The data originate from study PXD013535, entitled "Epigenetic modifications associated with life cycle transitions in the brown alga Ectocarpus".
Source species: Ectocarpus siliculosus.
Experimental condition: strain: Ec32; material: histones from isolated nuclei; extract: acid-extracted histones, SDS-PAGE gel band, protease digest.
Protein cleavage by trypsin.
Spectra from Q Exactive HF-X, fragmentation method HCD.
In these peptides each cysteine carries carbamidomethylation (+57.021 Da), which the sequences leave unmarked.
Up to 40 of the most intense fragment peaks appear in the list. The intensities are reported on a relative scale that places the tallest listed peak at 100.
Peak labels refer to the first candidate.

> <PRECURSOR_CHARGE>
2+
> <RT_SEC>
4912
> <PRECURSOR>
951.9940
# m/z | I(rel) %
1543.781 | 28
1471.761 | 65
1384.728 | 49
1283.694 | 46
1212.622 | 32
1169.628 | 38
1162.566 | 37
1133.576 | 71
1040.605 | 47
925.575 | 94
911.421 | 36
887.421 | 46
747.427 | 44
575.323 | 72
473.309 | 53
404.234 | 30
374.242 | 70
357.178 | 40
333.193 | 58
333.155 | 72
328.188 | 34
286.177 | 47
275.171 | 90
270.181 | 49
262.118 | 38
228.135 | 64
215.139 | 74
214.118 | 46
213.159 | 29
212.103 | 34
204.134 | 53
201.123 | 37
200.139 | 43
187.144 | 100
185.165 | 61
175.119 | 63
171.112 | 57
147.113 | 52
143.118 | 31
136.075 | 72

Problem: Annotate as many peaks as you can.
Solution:
* 147.113 = y1
* 204.134 = y2
* 275.171 = y3
* 374.242 = y4
* 473.309 = y5
* 925.575 = y9
* 1040.605 = y10
* 1169.628 = y11
* 1283.694 = y12
* 1384.728 = y13
* 1471.761 = y14
* 214.118 = b3
* 228.135 = int VAG
* 262.118 = int GGF
* 270.181 = int VVA
* 333.155 = int GGFA

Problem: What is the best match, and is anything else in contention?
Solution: VGGFASTNEDPLEIVVAGK [very strong]

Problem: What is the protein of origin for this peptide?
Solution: Uncharacterized protein (Esi_0016_0047, D7FLI3), residues 28 to 46.

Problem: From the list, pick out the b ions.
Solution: b3.

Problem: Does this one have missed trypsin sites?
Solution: Zero.

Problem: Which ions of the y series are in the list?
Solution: y1, y2, y3, y4, y5, y9, y10, y11, y12, y13 and y14.